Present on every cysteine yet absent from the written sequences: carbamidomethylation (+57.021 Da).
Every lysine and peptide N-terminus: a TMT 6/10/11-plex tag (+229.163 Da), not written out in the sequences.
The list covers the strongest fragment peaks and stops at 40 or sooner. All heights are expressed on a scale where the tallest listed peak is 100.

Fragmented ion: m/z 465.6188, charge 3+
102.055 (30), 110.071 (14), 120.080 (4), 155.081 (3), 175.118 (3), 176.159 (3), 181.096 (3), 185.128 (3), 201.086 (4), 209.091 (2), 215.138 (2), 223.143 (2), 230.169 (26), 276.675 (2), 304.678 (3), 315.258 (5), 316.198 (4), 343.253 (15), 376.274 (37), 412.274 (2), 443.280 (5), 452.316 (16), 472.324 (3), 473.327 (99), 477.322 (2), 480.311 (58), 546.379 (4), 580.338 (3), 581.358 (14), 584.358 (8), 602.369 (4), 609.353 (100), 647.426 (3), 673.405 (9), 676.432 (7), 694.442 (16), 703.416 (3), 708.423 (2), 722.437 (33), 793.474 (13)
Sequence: IHELAEPK
Estimated probability: 0.99
Runners-up: none found
Formula: C58[13C]8H109N13[15N]2O17 | Calculated monoisotopic mass: 1393.8335 Da | Mass error: +0.8 ppm | Matched intensity: 89% | Bond coverage: 7 of 7 | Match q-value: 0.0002 | Order taken from the database: none
Peaks accounted for:
mz,ion
102.06,E immonium
110.07,H immonium
185.13,internal-LA
201.09,internal-AE
230.17,whole tag
315.26,a1
343.25,b1
376.27,y1
452.32,a2
473.33,y2
480.31,b2
581.36,a3
584.36,y3-18
602.37,y3
609.35,b3
673.41,y4
694.44,a4
722.44,b4
793.47,b5

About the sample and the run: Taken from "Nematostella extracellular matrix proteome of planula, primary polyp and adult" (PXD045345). In terms of species, the sample is from Nematostella vectensis. The peptides come from proteins digested with trypsin. Spectra from Q Exactive.